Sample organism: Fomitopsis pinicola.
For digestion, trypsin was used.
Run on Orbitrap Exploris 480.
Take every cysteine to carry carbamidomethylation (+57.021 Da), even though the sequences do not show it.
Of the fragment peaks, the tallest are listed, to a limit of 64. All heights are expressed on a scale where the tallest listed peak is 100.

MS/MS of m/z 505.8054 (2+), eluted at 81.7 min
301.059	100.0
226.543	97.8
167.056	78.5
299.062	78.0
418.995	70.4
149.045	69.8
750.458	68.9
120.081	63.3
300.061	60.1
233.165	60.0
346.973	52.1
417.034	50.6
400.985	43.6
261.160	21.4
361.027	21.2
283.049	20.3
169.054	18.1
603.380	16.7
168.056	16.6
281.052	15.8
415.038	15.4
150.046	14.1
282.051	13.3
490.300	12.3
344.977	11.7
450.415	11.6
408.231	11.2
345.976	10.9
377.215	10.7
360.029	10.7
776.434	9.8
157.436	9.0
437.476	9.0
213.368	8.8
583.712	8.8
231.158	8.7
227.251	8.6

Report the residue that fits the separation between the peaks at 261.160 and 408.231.
The spacing of 147.071 matches phenylalanine (F), whose residue mass is 147.068.

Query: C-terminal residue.
Arginine (R)

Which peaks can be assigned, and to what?
377.215 (y3 +TTR); 490.300 (y4 +L); 603.380 (y5 +L); 750.458 (y6 +F); 261.160 (b2 +FI); 408.231 (b3 +F); 233.165 (a2); 120.081 (imm(F))

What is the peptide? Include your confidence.
FIFLLTTR (confidence 0.98)

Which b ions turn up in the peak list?
b2 and b3.

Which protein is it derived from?
DNA helicase (DAEQUDRAFT_72465, A0A165L4C9, Daedalea quercina), residues 539 to 546 (other genes whose proteins hold it: 1).

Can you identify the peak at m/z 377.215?
You are looking at y3 at m/z 377.215, which corresponds to the last 3 residues (TTR), charge 1+.